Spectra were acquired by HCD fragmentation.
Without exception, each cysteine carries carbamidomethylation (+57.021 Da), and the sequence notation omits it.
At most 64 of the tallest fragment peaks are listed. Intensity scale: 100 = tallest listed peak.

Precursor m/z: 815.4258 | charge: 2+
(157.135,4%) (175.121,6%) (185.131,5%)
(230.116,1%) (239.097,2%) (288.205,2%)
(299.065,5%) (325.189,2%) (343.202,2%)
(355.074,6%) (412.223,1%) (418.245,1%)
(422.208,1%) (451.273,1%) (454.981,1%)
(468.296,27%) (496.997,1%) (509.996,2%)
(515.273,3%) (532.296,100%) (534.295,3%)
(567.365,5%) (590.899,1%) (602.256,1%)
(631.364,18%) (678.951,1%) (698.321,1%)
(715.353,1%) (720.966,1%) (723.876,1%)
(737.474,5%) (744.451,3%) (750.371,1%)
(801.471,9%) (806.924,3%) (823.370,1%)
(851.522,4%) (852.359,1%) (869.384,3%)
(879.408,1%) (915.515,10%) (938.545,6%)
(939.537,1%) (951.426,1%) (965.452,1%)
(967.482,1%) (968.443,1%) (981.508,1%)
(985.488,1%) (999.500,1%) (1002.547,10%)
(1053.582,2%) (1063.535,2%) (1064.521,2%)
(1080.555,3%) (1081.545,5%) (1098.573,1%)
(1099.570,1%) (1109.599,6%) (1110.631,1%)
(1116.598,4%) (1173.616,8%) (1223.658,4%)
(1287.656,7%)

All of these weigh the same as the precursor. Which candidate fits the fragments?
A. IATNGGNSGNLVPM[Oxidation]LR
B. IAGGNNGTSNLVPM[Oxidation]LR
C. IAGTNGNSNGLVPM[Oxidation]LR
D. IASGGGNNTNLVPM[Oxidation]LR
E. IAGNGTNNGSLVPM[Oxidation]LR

The answer is IAGTNGNSNGLVPM[Oxidation]LR, option C. How many b and y ions match? 12 for A, 8 for B, 15 for C, 8 for D and 10 for E.

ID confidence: 99%
Fragment annotation: 157.135: a(2); 175.121: y(1); 185.131: b(2); 230.116: int. AGT; 288.205: y(2); 325.189: b(4)-H2O; 343.202: b(4); 468.296: y(4)-CH4SO; 515.273: y(4)-NH3; 532.296: y(4); 567.365: y(5)-CH4SO; 631.364: y(5); 698.321: b(8)-NH3; 715.353: b(8); 737.474: y(7)-CH4SO; 744.451: y(6); 750.371: y(15)-NH3 2+; 801.471: y(7); 806.924: prec-NH3 2+; 851.522: y(8)-CH4SO; 869.384: b(10)-NH3; 915.515: y(8); 938.545: y(9)-CH4SO; 999.500: b(11); 1002.547: y(9); 1080.555: b(12)-H2O; 1081.545: b(12)-NH3; 1098.573: b(12); 1099.570: y(10)-NH3; 1116.598: y(10); 1173.616: y(11); 1223.658: y(12)-CH4SO; 1287.656: y(12)